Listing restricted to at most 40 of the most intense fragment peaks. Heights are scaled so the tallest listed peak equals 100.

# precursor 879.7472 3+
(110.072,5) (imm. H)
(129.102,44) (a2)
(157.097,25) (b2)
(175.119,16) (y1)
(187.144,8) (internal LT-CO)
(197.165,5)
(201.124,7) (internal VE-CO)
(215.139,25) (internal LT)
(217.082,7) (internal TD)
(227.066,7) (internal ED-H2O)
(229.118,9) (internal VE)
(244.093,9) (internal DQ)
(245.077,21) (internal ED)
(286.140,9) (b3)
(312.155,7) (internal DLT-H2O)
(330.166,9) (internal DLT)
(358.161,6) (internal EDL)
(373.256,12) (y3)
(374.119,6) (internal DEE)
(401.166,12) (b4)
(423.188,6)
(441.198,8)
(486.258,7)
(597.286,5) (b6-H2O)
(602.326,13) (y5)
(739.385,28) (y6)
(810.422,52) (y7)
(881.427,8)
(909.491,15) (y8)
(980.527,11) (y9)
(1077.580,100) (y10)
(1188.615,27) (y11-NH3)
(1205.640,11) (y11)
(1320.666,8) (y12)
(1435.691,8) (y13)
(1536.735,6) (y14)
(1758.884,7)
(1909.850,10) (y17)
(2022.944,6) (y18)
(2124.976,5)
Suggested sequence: GVEDLTLDEETDDQPAVAHNDVVR [99%]
Modifications: none
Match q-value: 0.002
Specificity: one end was not made by the enzyme
Residues the ladder does not order: G1-V2, L5-T6, D8-E10, N20-D21

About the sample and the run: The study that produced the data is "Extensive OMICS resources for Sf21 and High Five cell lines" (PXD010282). Organisms in this study: Spodoptera frugiperda and Trichoplusia ni. Conditions of this sample: strain: Sf21; material: cells; extract: tryptic peptides, high pH reversed-phase prefractionated; method: MaxQuant Andromeda peak list, HCD FTMS. For digestion, trypsin was used. Fragment peaks have been charge-reduced to 1+ wherever their charge could be determined.